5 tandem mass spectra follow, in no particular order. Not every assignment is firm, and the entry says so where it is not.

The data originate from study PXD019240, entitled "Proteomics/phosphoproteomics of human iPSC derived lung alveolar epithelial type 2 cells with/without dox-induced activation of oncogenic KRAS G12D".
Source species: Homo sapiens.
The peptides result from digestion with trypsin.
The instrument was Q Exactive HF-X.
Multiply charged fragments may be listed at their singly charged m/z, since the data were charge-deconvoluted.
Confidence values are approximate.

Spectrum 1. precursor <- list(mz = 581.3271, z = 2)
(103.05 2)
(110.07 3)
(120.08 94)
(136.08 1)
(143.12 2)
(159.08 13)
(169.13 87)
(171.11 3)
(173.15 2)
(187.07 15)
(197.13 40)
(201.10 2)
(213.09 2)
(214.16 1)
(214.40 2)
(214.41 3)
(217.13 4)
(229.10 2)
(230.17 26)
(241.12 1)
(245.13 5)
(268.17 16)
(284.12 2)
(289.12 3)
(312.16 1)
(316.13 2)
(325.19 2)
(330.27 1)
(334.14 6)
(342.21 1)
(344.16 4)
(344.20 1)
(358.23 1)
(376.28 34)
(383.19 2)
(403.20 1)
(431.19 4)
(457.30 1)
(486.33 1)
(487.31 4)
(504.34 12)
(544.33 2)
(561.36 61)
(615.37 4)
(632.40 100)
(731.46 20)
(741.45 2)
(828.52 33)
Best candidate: DAFPVAGQK(+229.16)
Confidence in the match: 99%
Fragment annotation:
(103.05 2) "n/a"
(110.07 3) "n/a"
(120.08 94) "immonium F"
(136.08 1) "n/a"
(143.12 2) "VA-28 internal"
(159.08 13) "a2"
(169.13 87) "PV-28 internal"
(171.11 3) "VA internal"
(173.15 2) "n/a"
(187.07 15) "b2"
(197.13 40) "PV internal"
(201.10 2) "n/a"
(213.09 2) "n/a"
(214.16 1) "n/a"
(214.40 2) "n/a"
(214.41 3) "n/a"
(217.13 4) "FP-28 internal"
(229.10 2) "n/a"
(230.17 26) "cleaved tag"
(241.12 1) "n/a"
(245.13 5) "FP internal"
(268.17 16) "PVA internal"
(284.12 2) "n/a"
(289.12 3) "n/a"
(312.16 1) "n/a"
(316.13 2) "b3-18"
(325.19 2) "PVAG internal"
(330.27 1) "n/a"
(334.14 6) "b3"
(342.21 1) "n/a"
(344.16 4) "n/a"
(344.20 1) "FPV internal"
(358.23 1) "n/a"
(376.28 34) "y1"
(383.19 2) "n/a"
(403.20 1) "a4"
(431.19 4) "b4"
(457.30 1) "n/a"
(486.33 1) "y2-18"
(487.31 4) "y2-17"
(504.34 12) "y2"
(544.33 2) "y3-17"
(561.36 61) "y3"
(615.37 4) "y4-17"
(632.40 100) "y4"
(731.46 20) "y5"
(741.45 2) "n/a"
(828.52 33) "y6"

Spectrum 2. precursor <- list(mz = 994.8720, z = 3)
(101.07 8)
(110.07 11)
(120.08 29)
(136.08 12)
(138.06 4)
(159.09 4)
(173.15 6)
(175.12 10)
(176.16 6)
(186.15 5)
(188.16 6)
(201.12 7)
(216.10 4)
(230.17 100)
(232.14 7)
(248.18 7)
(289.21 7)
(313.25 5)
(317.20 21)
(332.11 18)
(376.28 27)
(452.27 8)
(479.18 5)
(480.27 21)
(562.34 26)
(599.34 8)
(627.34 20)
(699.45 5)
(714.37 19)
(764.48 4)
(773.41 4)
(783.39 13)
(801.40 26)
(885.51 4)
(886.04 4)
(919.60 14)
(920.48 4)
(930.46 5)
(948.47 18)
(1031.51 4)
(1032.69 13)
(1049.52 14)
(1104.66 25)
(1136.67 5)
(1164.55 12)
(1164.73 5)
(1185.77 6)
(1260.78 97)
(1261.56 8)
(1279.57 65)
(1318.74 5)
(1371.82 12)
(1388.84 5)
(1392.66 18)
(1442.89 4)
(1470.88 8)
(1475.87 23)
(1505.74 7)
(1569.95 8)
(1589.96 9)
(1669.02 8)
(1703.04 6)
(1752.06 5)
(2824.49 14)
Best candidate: (+229.16)-SYFSSFTDDIISQPMLK(+229.16)GEK(+229.16) as its M+2 isotope
Confidence in the match: 99%
Fragment annotation:
(101.07 8) "immonium Q"
(110.07 11) "n/a"
(120.08 29) "immonium F"
(136.08 12) "immonium Y"
(138.06 4) "n/a"
(159.09 4) "n/a"
(173.15 6) "n/a"
(175.12 10) "n/a"
(176.16 6) "n/a"
(186.15 5) "n/a"
(188.16 6) "n/a"
(201.12 7) "IS internal"
(216.10 4) "SQ internal"
(230.17 100) "cleaved tag"
(232.14 7) "n/a"
(248.18 7) "n/a"
(289.21 7) "a1"
(313.25 5) "n/a"
(317.20 21) "b1"
(332.11 18) "TDD internal"
(376.28 27) "y1"
(452.27 8) "a2"
(479.18 5) "FTDD internal"
(480.27 21) "b2"
(562.34 26) "y3"
(599.34 8) "a3"
(627.34 20) "b3"
(699.45 5) "PMLK(+229.16) internal"
(714.37 19) "b4"
(764.48 4) "n/a"
(773.41 4) "a5"
(783.39 13) "b5-18"
(801.40 26) "b5"
(885.51 4) "PMLK(+229.16)GE internal"
(886.04 4) "n/a"
(919.60 14) "y4"
(920.48 4) "a6"
(930.46 5) "b6-18"
(948.47 18) "b6"
(1031.51 4) "b7-18"
(1032.69 13) "y5"
(1049.52 14) "b7"
(1104.66 25) "n/a"
(1136.67 5) "n/a"
(1164.55 12) "b8"
(1164.73 5) "n/a"
(1185.77 6) "n/a"
(1260.78 97) "y7"
(1261.56 8) "b9-18"
(1279.57 65) "b9"
(1318.74 5) "n/a"
(1371.82 12) "y8-17"
(1388.84 5) "y8"
(1392.66 18) "b10"
(1442.89 4) "n/a"
(1470.88 8) "n/a"
(1475.87 23) "y9"
(1505.74 7) "b11"
(1569.95 8) "n/a"
(1589.96 9) "n/a"
(1669.02 8) "n/a"
(1703.04 6) "n/a"
(1752.06 5) "n/a"
(2824.49 14) "n/a"

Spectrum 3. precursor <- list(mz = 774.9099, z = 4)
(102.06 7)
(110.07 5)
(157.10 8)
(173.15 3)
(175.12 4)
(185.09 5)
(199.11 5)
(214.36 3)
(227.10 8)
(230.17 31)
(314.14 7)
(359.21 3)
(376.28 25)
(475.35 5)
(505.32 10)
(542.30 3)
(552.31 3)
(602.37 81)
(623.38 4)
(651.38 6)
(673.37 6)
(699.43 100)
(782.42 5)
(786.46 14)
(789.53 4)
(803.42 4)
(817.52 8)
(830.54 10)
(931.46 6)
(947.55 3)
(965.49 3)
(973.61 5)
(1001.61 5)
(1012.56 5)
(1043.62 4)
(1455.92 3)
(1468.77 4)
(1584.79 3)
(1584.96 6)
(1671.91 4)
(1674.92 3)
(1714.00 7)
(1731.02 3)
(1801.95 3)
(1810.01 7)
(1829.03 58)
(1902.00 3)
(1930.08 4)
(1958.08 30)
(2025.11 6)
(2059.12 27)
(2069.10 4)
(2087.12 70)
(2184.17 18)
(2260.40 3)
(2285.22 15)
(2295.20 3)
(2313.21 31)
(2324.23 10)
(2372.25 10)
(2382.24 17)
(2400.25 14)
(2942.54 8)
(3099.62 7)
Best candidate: (+229.16)-GDVTAEEAAGASPAK(+229.16)AN(+0.98)GQENGHVK(+229.16)
Confidence in the match: 30%
Could also be: (+229.16)-GDVTAEEAAGASPAK(+229.16)ANGQEN(+0.98)GHVK(+229.16) [30%]
Fragment annotation under the best match:
(102.06 7) "immonium E"
(110.07 5) "immonium H"
(157.10 8) "n/a"
(173.15 3) "n/a"
(175.12 4) "n/a"
(185.09 5) "n/a"
(199.11 5) "n/a"
(214.36 3) "n/a"
(227.10 8) "n/a"
(230.17 31) "cleaved tag"
(314.14 7) "n/a"
(359.21 3) "n/a"
(376.28 25) "y1"
(475.35 5) "y2"
(505.32 10) "n/a"
(542.30 3) "n/a"
(552.31 3) "n/a"
(602.37 81) "n/a"
(623.38 4) "n/a"
(651.38 6) "n/a"
(673.37 6) "b5"
(699.43 100) "n/a"
(782.42 5) "n/a"
(786.46 14) "n/a"
(789.53 4) "n/a"
(803.42 4) "n/a"
(817.52 8) "n/a"
(830.54 10) "n/a"
(931.46 6) "b7"
(947.55 3) "n/a"
(965.49 3) "n/a"
(973.61 5) "n/a"
(1001.61 5) "n/a"
(1012.56 5) "y16(2+)"
(1043.62 4) "n/a"
(1455.92 3) "n/a"
(1468.77 4) "n/a"
(1584.79 3) "n/a"
(1584.96 6) "n/a"
(1671.91 4) "n/a"
(1674.92 3) "n/a"
(1714.00 7) "n/a"
(1731.02 3) "n/a"
(1801.95 3) "n/a"
(1810.01 7) "n/a"
(1829.03 58) "n/a"
(1902.00 3) "n/a"
(1930.08 4) "n/a"
(1958.08 30) "n/a"
(2025.11 6) "n/a"
(2059.12 27) "n/a"
(2069.10 4) "n/a"
(2087.12 70) "n/a"
(2184.17 18) "n/a"
(2260.40 3) "n/a"
(2285.22 15) "n/a"
(2295.20 3) "y19"
(2313.21 31) "n/a"
(2324.23 10) "n/a"
(2372.25 10) "n/a"
(2382.24 17) "n/a"
(2400.25 14) "n/a"
(2942.54 8) "n/a"
(3099.62 7) "n/a"

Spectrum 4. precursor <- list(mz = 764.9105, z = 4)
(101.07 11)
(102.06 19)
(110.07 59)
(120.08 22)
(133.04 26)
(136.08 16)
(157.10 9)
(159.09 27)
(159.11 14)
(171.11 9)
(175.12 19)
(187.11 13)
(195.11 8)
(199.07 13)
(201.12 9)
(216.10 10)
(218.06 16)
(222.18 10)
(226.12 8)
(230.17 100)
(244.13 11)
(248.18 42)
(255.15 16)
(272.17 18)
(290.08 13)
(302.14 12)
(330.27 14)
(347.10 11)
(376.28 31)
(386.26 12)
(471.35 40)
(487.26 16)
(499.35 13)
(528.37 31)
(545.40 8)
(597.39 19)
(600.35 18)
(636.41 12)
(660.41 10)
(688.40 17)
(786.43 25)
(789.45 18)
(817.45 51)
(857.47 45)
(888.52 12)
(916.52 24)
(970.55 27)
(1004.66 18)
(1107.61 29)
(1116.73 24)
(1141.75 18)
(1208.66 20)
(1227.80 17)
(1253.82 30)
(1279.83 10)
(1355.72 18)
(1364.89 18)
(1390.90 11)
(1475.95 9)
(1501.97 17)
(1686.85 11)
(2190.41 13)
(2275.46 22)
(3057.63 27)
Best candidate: K(+229.16)LGC(+57.02)EVLGVSVDSQFTHLAWINTPR
Confidence in the match: 95%
Fragment annotation:
(101.07 11) "immonium Q"
(102.06 19) "immonium E"
(110.07 59) "immonium H"
(120.08 22) "immonium F"
(133.04 26) "immonium C(cam)"
(136.08 16) "n/a"
(157.10 9) "GV internal"
(159.09 27) "immonium W"
(159.11 14) "VS-28 internal"
(171.11 9) "LG internal"
(175.12 19) "y1"
(187.11 13) "VS internal"
(195.11 8) "n/a"
(199.07 13) "n/a"
(201.12 9) "n/a"
(216.10 10) "SQ internal"
(218.06 16) "GC(+57.02) internal"
(222.18 10) "n/a"
(226.12 8) "GVS-18 internal"
(230.17 100) "cleaved tag"
(244.13 11) "GVS internal"
(248.18 42) "n/a"
(255.15 16) "y2-17"
(272.17 18) "y2"
(290.08 13) "C(+57.02)E internal"
(302.14 12) "SVD internal"
(330.27 14) "a1"
(347.10 11) "GC(+57.02)E internal"
(376.28 31) "n/a"
(386.26 12) "n/a"
(471.35 40) "b2"
(487.26 16) "y4"
(499.35 13) "n/a"
(528.37 31) "b3"
(545.40 8) "n/a"
(597.39 19) "n/a"
(600.35 18) "y5"
(636.41 12) "n/a"
(660.41 10) "a4"
(688.40 17) "b4"
(786.43 25) "y6"
(789.45 18) "a5"
(817.45 51) "b5"
(857.47 45) "y7"
(888.52 12) "a6"
(916.52 24) "b6"
(970.55 27) "y8"
(1004.66 18) "n/a"
(1107.61 29) "y9"
(1116.73 24) "n/a"
(1141.75 18) "n/a"
(1208.66 20) "y10"
(1227.80 17) "n/a"
(1253.82 30) "n/a"
(1279.83 10) "n/a"
(1355.72 18) "y11"
(1364.89 18) "n/a"
(1390.90 11) "n/a"
(1475.95 9) "n/a"
(1501.97 17) "n/a"
(1686.85 11) "n/a"
(2190.41 13) "n/a"
(2275.46 22) "n/a"
(3057.63 27) "n/a"

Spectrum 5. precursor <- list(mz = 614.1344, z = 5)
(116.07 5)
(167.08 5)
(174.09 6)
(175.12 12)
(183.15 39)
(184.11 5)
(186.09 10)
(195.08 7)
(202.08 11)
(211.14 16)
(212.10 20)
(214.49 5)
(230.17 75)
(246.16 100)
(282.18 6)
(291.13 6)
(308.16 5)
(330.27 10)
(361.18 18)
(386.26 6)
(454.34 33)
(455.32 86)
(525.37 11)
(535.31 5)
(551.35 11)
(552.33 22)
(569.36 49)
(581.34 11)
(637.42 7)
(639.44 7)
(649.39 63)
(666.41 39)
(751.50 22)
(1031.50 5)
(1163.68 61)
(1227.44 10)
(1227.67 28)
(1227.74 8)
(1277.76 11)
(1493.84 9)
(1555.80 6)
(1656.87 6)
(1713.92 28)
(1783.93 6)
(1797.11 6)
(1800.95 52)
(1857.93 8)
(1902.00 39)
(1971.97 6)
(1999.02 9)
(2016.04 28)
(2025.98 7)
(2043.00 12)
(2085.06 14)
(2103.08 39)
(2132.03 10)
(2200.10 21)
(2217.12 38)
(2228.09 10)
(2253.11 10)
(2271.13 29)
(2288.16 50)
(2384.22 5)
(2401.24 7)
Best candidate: (+229.16)-KPNPLANSNTSGYSESK(+229.16)K(+229.16)DDAR
Confidence in the match: 98%
Fragment annotation:
(116.07 5) "n/a"
(167.08 5) "n/a"
(174.09 6) "NS-28 internal"
(175.12 12) "y1"
(183.15 39) "PL-28 internal"
(184.11 5) "PN-28 internal"
(186.09 10) "AN internal"
(195.08 7) "n/a"
(202.08 11) "NS internal"
(211.14 16) "PL internal"
(212.10 20) "PN internal"
(214.49 5) "n/a"
(230.17 75) "cleaved tag"
(246.16 100) "y2"
(282.18 6) "PLA internal"
(291.13 6) "n/a"
(308.16 5) "n/a"
(330.27 10) "a1"
(361.18 18) "y3"
(386.26 6) "n/a"
(454.34 33) "n/a"
(455.32 86) "b2"
(525.37 11) "n/a"
(535.31 5) "n/a"
(551.35 11) "b3-18"
(552.33 22) "b3-17"
(569.36 49) "b3"
(581.34 11) "n/a"
(637.42 7) "n/a"
(639.44 7) "n/a"
(649.39 63) "b4-17"
(666.41 39) "b4"
(751.50 22) "n/a"
(1031.50 5) "n/a"
(1163.68 61) "n/a"
(1227.44 10) "n/a"
(1227.67 28) "n/a"
(1227.74 8) "n/a"
(1277.76 11) "y7"
(1493.84 9) "y9"
(1555.80 6) "b13-18"
(1656.87 6) "n/a"
(1713.92 28) "y11"
(1783.93 6) "y12-17"
(1797.11 6) "n/a"
(1800.95 52) "y12"
(1857.93 8) "n/a"
(1902.00 39) "y13"
(1971.97 6) "n/a"
(1999.02 9) "y14-17"
(2016.04 28) "y14"
(2025.98 7) "n/a"
(2043.00 12) "n/a"
(2085.06 14) "y15-18"
(2103.08 39) "y15"
(2132.03 10) "n/a"
(2200.10 21) "y16-17"
(2217.12 38) "y16"
(2228.09 10) "n/a"
(2253.11 10) "n/a"
(2271.13 29) "y17-17"
(2288.16 50) "y17"
(2384.22 5) "y18-17"
(2401.24 7) "y18"